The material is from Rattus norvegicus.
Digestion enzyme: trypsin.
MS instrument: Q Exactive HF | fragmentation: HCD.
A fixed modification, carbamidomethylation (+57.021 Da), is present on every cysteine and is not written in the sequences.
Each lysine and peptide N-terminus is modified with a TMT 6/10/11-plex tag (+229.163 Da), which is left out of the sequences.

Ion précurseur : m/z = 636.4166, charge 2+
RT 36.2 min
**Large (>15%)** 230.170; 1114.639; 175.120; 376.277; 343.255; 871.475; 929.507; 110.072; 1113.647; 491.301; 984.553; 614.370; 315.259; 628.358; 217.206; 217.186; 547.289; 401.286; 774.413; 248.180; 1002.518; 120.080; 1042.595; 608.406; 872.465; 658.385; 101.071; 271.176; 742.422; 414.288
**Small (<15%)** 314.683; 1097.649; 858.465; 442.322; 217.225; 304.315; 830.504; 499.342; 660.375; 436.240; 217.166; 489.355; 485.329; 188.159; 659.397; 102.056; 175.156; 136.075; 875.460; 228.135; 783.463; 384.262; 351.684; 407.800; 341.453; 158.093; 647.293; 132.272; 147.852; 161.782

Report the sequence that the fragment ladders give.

The precursor's neutral mass is 1270.819 Da, given m/z 636.4166 and charge 2+.

y ladder, starting at 19.018 for water plus a proton, read from the C-terminus:
y1 376.277: +357.259 = K(+229.16)
y2 489.355: +113.078 = L/I
y ion 830.504: +341.149 = residues left unassigned
MH+ - last y ion: 441.32 = possibly L/I + V, after taking off the terminal +229.16 (order not shown)

b ions in order from the N-terminus, measured from a proton (1.007):
b1 343.255: +342.248 = L/I with the terminal +229.16
b2 442.322: +99.067 = V
b3 499.342: +57.020 = G
b5 783.463: +284.121 = possibly F + H (order not shown)
Gap between the last b ion and the whole peptide (MH+, less water): 470.35 = possibly K(+229.16) + L/I (order not shown)

Reading, N- to C-terminus: LVG[gap 284.121]LK (unresolved stretches are given as masses). I and L are not distinguished.

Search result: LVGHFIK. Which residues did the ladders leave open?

HF weighs 284.127, for the gap of 284.121.
Total: 1270.817 Da calculated, 1270.819 Da from the precursor.

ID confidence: 90%
Matched peaks:
110.072,H immonium
120.080,F immonium
230.170,whole tag
315.259,a1
343.255,b1
376.277,y1
442.322,b2
489.355,y2
499.342,b3
783.463,b5
830.504,y5
Looks chimeric with: LAAEQELIR (2+), giving y1 175.120, y3 401.286, b2 414.288, b3 485.329, b4 614.370, y5 658.385, b5 742.422, y7 858.465, b6 871.475, y8 929.507, b7 984.553